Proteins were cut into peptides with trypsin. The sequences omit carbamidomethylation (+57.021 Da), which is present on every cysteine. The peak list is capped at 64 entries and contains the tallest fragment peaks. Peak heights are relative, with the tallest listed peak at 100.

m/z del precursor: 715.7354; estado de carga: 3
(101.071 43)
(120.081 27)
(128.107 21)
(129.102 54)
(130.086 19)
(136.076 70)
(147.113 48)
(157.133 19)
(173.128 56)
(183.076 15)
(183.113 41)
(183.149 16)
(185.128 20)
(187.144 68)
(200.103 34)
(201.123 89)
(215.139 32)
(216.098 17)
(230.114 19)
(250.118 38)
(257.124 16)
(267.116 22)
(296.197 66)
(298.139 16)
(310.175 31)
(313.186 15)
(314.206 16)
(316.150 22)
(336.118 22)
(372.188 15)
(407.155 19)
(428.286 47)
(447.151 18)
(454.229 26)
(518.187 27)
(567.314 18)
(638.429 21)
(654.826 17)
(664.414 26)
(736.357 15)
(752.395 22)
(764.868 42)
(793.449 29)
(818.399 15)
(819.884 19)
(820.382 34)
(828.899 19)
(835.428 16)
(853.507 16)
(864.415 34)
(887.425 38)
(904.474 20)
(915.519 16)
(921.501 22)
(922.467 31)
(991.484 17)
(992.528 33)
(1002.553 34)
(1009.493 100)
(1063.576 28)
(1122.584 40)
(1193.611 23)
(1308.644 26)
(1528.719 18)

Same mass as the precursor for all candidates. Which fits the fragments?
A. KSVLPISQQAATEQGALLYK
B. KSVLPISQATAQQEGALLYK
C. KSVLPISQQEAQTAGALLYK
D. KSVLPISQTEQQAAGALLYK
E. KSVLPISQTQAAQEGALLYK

Option: E; peptide: KSVLPISQTQAAQEGALLYK.

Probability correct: 0.99
Assignments:
immonium Q: 101.07
y1-H2O: 129.10
y1-NH3: 130.09
immonium Y: 136.08
y1: 147.11
y2: 310.18
int(TQAA): 372.19
b4: 428.29
b6: 638.43
y6: 664.41
y7: 793.45
b8: 853.51
y8-NH3: 904.47
y8: 921.50
y9: 992.53
y10: 1063.58